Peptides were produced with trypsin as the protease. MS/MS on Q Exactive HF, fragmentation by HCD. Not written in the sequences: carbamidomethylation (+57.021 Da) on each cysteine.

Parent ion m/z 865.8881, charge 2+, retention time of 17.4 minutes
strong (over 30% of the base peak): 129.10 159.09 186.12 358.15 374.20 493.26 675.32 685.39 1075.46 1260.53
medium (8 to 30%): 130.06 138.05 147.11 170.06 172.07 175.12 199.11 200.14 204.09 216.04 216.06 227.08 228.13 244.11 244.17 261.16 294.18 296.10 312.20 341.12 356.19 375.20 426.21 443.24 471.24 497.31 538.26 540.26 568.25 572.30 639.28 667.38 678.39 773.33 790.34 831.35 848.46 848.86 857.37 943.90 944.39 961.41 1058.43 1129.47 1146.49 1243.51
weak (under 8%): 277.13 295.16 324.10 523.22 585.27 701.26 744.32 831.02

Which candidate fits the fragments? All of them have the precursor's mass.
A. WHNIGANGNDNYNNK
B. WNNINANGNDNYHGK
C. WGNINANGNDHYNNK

It is C, WGNINANGNDHYNNK.

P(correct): 99%
Annotation:
ion	m/z
y1	147.11
y2	261.16
y3	375.20
y4	538.26
y5	675.32
y6	790.34
y8	961.41
y9	1075.46
y10	1146.49
y11	1260.53
b2	244.11
b3	358.15
b4	471.24
b5	585.27
y1-H2O	129.10
y6-NH3	773.33
y8-NH3	944.39
y9-NH3	1058.43
y10-NH3	1129.47
y11-NH3	1243.51
b3-NH3	341.12
b5-NH3	568.25
b6-NH3	639.28
a4	443.24
precursor-NH3++	857.37
int GN	172.07
int NI-CO	200.14
int NI	228.13
imm(W)	159.09